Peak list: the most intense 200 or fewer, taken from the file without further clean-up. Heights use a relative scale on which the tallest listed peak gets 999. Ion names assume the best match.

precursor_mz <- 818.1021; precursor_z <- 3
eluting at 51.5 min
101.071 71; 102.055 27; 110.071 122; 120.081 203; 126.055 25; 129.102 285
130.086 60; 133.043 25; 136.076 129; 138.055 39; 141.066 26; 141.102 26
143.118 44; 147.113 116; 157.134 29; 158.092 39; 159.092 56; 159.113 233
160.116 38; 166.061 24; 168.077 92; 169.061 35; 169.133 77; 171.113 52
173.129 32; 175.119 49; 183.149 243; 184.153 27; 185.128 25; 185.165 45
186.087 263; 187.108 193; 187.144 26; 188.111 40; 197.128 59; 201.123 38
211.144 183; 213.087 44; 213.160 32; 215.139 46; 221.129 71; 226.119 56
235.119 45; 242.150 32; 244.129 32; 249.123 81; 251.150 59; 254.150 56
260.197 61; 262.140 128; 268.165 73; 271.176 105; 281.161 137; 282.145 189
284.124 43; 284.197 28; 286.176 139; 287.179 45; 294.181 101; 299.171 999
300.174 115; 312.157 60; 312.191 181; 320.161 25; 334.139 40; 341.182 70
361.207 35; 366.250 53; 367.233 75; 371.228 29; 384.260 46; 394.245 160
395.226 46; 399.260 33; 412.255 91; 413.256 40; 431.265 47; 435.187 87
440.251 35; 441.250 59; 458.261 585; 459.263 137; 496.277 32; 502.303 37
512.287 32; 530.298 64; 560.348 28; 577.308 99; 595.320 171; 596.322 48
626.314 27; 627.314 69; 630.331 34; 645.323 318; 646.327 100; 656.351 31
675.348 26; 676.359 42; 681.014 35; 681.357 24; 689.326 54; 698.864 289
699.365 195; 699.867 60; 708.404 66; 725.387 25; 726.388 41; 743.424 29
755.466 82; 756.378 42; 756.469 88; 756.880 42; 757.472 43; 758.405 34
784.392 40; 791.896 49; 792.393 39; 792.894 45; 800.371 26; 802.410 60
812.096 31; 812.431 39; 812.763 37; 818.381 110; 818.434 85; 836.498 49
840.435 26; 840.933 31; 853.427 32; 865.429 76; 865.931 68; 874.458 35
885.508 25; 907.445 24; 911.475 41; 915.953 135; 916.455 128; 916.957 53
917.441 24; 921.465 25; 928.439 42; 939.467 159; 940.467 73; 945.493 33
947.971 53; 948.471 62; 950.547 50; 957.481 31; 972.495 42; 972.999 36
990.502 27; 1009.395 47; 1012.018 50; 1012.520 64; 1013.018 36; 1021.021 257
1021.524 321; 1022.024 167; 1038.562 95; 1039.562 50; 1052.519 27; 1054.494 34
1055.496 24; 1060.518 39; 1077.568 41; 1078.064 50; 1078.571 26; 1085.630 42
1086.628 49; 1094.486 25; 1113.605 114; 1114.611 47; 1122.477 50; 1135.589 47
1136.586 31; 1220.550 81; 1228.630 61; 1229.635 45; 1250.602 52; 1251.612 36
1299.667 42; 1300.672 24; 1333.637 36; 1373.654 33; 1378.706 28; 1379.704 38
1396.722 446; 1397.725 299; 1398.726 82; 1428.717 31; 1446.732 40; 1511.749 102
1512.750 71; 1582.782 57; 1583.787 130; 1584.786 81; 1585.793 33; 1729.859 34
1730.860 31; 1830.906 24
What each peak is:
- 299.171: b3
- 458.261: y4
- 1396.722: y12
- 1021.524: y18++ M+1
- 645.323: int. PLTFAD
- 1397.725: y12 M+1
- 698.864: y12++
- 129.102: y1-H2O
- 186.087: b2
- 1021.021: y18++
- 183.149: int. LP-CO
- 120.081: imm(F)
- 699.365: y12++ M+1
- 282.145: b3-NH3
- 211.144: int. LP
- 312.191: int. PLT
- 595.320: y5
- 1022.024: y18++ M+2
- 394.245: b4-H2O
- 459.263: int. PLTF
- 281.161: b3-H2O
- 915.953: y16++
- 136.076: imm(Y)
- 262.140: y2
- 916.455: y16++ M+1
- 110.071: imm(H)
- 147.113: y1
- 300.174: b3 M+1
- 1113.605: y9
- 271.176: a3
- 1511.749: y13
- 294.181: int. PLT-H2O
- 646.327: int. PLTFAD M+1
- 577.308: y5-H2O
- 1038.562: b10-H2O
- 168.077: b2-H2O
- 412.255: b4
- 435.187: int. TFAD
- 1398.726: y12 M+2
- 249.123: int. TF
- 169.133: int. PV-CO
- 865.429: y15++
- 1512.750: y13 M+1
- 101.071: a1
- 221.129: int. TF-CO
- 865.931: y15++ M+1
- 708.404: y6
- 1012.520: y18-H2O++ M+1
- 530.298: int. PLTFA
- 1228.630: y10
- 699.867: y12++ M+2
- 130.086: y1-NH3
- 312.157: int. PVD
- 197.128: int. PV
- 251.150: int. IH
- 1582.782: y14
- 689.326: int. PADYNK
- 916.957: y16++ M+2
- 171.113: int. GL
- 1078.064: y19++ M+1
- 950.547: y8
- 1039.562: b10-H2O M+1
- 1012.018: y18-H2O++
- 791.896: y14++
- 836.498: y7
- 596.322: y5 M+1
- 1114.611: y9 M+1
- 215.139: int. LT
- 384.260: a4
- 395.226: b4-NH3
- 235.119: int. HP
- 792.894: y14++ M+2
- 1229.635: y10 M+1
- 143.118: int. GL-CO
- 213.087: int. DP
- 284.124: int. ADP
- 756.880: y13++ M+1
- 1299.667: y11
- 756.378: y13++
- 972.495: y17++
- 1077.568: y19++
- 413.256: b4 M+1
- 334.139: int. FAD
- 158.092: a2
- 812.431: precursor-H2O+++ M+1
- 792.393: y14++ M+1
- 1379.704: y12-NH3
- 812.763: precursor-H2O+++ M+2
- 1013.018: y18-H2O++ M+2
- 972.999: y17++ M+1
- 440.251: y4-H2O
- 169.061: b2-NH3
- 361.207: y3
- 1729.859: y15
- 244.129: y2-H2O
- 812.096: precursor-H2O+++
- 1730.860: y15 M+1
- 284.197: int. GLL
- 1378.706: y12-H2O
- 184.153: int. LP-CO M+1
- 187.144: int. LT-CO
- 1078.571: y19++ M+2
- 320.161: int. TFA
- 1300.672: y11 M+1
- 1830.906: y16
- 907.445: y16-NH3++
Sequence: QGLLPLTFADPADYNKIHPVDK (0.99)
Mods: none; Molecular formula: C113H174N28O33; Precursor mass error: +1.9 ppm; Explained intensity: 71%; Taxon: Homo sapiens; Precursor neutral mass: 2451.284 Da

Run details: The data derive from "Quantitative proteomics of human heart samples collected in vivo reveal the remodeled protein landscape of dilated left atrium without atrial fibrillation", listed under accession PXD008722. The sample under study is from Homo sapiens. Sample conditions: material: right atrium biopsy; clinical group: mitral valve regurgitation; fraction: 5. Protease: trypsin. Instrument used: Q Exactive. Fragmentation used: HCD.